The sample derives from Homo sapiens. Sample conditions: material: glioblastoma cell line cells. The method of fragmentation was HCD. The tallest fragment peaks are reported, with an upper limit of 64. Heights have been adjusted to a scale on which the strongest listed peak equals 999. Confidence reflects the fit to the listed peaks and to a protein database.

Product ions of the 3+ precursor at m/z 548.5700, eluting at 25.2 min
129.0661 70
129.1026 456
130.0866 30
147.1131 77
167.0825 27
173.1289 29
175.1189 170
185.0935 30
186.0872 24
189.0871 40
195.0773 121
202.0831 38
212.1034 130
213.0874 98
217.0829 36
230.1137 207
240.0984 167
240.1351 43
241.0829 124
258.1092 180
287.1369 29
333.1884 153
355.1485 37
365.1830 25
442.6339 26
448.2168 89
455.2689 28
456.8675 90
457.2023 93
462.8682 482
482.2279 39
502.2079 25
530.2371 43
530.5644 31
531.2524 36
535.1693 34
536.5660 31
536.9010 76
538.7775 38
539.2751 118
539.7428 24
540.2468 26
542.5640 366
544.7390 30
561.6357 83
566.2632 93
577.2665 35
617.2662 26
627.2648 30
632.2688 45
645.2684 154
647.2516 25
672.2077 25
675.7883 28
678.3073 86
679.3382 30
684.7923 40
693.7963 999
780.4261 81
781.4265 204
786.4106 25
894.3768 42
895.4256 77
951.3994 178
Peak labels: 175.1189 [y_1 +R], 333.1884 [y_3 +TG], 448.2168 [y_4 +D], 577.2665 [y_5 +E], 678.3073 [y_6 +T], 894.3768 [y_8 +SE], 951.3994 [y_9 +G], 544.7390 [y_10++ +H], 645.2684 [y_13++ +GGS], 693.7963 [y_14++ +P], 462.8682 [y_14+++], 258.1092 [b_2 +QE], 684.7923 [y_14-H2O++], 240.0984 [b_2-H2O], 241.0829 [b_2-NH3], 647.2516 [b_13-H2O++], 230.1137 [a_2], 542.5640 [precursor-H2O+++], 189.0871 [SE-CO internal], 202.0831 [GGS internal], 212.1034 [PGG internal], 217.0829 [SE internal]
Potential peptides:
#1 QEPGGSHGSETEDTGR - 99%
Elemental formula: C63H98N22O30
Mass error: +3.8 ppm
Protein match: G patch domain-containing protein 8 (GPATCH8, Q9UKJ3)
Position in protein: 645-660